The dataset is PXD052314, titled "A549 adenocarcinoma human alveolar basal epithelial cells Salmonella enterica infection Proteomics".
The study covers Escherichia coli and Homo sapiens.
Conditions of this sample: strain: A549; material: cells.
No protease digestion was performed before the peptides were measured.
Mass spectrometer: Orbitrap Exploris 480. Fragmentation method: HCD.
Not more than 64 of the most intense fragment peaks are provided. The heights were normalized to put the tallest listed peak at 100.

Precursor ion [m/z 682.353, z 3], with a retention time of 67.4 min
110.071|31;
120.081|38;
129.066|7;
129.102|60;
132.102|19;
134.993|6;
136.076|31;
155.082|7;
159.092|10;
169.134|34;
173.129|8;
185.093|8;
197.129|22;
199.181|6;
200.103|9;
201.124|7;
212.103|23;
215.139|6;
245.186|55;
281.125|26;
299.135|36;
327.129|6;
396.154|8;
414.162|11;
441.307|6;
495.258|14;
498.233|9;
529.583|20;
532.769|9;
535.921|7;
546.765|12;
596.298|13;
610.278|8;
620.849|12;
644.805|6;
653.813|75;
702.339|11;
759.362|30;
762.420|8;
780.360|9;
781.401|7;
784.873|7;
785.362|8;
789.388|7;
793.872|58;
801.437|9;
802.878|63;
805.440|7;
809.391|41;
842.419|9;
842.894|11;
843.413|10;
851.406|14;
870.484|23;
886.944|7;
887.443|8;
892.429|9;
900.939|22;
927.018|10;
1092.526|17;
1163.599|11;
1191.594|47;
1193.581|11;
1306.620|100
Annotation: 110.071 imm H | 132.102 y_1 | 159.092 imm W | 169.134 int(PV-CO) | 185.093 int(SP) | 197.129 int(PV) | 212.103 int(PN) | 245.186 y_2 | 281.125 int(PNS-H2O) | 299.135 int(PNS) | 327.129 int(DPN) | 414.162 int(DPNS) | 441.307 y_4 | 495.258 int(PNSPV) | 498.233 int(PWVD) | 546.765 b_9++ | 596.298 b_10++ | 644.805 b_11-H2O++ | 653.813 b_11++ | 702.339 b_12++ | 759.362 b_13++ | 781.401 a_7 | 793.872 b_14-H2O++ | 802.878 b_14++ | 809.391 b_7 | 842.894 b_15-NH3++ | 851.406 b_15++ | 892.429 b_16-NH3++ | 900.939 b_16++ | 1092.526 b_9 | 1163.599 a_10 | 1191.594 b_10 | 1306.620 b_11
Top hit: LGSHREEPWVDPNSPVLL [confident]
Modified residues: none; Bond coverage: 10 of 17; Stretches of unproven order: L1-E7, P8-W9